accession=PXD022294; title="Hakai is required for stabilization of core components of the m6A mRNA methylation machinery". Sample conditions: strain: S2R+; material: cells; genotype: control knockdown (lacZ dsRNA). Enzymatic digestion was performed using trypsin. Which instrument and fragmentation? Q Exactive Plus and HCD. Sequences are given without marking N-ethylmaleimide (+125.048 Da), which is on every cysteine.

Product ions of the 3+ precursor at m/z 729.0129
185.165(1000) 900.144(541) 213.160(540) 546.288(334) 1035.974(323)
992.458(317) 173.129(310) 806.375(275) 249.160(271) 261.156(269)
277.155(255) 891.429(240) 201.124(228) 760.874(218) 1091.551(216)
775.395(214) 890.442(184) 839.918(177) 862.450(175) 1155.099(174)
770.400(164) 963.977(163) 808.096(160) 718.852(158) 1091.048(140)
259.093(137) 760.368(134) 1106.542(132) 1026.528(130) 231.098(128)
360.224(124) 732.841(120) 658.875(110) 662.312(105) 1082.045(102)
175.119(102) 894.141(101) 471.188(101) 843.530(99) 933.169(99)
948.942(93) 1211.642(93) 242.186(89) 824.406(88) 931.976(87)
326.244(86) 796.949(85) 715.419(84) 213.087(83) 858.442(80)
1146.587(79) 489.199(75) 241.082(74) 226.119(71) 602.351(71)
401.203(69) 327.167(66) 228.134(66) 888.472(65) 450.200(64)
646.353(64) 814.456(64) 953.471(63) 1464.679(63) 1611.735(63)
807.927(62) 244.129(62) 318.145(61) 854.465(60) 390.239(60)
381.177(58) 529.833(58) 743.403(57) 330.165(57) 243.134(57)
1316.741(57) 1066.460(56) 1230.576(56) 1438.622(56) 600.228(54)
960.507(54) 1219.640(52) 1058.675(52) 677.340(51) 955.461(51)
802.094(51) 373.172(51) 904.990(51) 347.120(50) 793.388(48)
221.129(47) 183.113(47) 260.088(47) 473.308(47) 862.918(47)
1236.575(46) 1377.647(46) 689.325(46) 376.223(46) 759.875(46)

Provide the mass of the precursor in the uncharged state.
2184.017 Da = 3 × (m/z − 1.00728).

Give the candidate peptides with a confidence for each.
EEFTELLRDQMM[+15.9949]TANVNK
Assignment confidence: 0.95
Other candidates: EEFTELLRDQM[+15.9949]MTANVNK [0.05]
Too few site-determining ions to place the modification firmly.

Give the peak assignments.
261.156 y2, 775.395 y13^2, 890.442 y15^2, 839.918 y14^2, 963.977 y16^2, 718.852 y12^2, 259.093 b2, 231.098 a2, 360.224 y3, 662.312 y11^2, 931.976 y16-CH4SO^2, 858.442 y15-CH4SO^2, 489.199 b4-H2O, 241.082 b2-H2O, 646.353 y6, 244.129 y2-NH3, 955.461 y16-NH3^2, 793.388 y7

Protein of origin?
Protein mini spindles (msps, Q9VEZ3), residues 1176 to 1193; the same sequence is also encoded elsewhere (other genes: 1).

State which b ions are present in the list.
b2.